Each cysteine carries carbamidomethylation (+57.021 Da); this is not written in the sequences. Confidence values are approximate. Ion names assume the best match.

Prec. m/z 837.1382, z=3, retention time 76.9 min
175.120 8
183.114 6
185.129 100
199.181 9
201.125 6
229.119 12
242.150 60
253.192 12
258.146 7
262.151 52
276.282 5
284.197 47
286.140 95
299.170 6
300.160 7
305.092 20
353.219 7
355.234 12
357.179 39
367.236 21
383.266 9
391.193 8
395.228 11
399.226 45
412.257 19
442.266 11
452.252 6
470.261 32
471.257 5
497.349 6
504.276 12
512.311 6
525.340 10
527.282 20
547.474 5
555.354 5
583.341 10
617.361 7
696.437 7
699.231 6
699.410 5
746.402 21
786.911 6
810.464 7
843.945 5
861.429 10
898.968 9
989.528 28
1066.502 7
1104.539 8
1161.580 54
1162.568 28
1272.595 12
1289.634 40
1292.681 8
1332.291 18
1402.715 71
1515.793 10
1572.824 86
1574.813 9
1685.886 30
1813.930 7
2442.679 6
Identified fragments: 175.120 [y1+], 185.129 [b2+], 201.125 [internal ID-CO], 229.119 [internal ID], 242.150 [internal LQ], 262.151 [y2+], 284.197 [internal GLL], 286.140 [internal IDG], 299.170 [internal QIG], 355.234 [internal LLQ], 357.179 [internal AIDG], 391.193 [y3+], 395.228 [b4-H2O+], 399.226 [internal IDGL], 412.257 [internal GLLQ], 442.266 [a5+], 452.252 [b5-H2O+], 470.261 [b5+], 504.276 [y4+], 583.341 [b6+], 617.361 [y5+], 696.437 [b7+], 746.402 [y6+], 786.911 [y14++], 861.429 [y7+], 898.968 [y16-NH3++], 989.528 [y8+], 1104.539 [y9+], 1161.580 [y10+], 1272.595 [y11-NH3+], 1289.634 [y11+], 1402.715 [y12+], 1515.793 [y13+], 1572.824 [y14+], 1685.886 [y15+]
Sequence: IAIDGLLQIGILQGDKDEILESR, probability 99%
Monoisotopic mass: 2508.3799 Da; Explained intensity: 79%; Cleavages seen: 19 of 22; Protein match: Xaa-Pro aminopeptidase (SMACR_04549, A0A8S8ZHE1); Protein positions: 352-374; Taxon: Sordaria macrospora

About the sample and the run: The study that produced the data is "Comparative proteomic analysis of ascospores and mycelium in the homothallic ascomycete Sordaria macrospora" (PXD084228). In terms of species, the sample is from Sordaria macrospora. Experimental condition: genotype: wild type; medium: SWG medium. Digestion enzyme: trypsin. The spectra come from Q Exactive HF, and fragmentation was by HCD.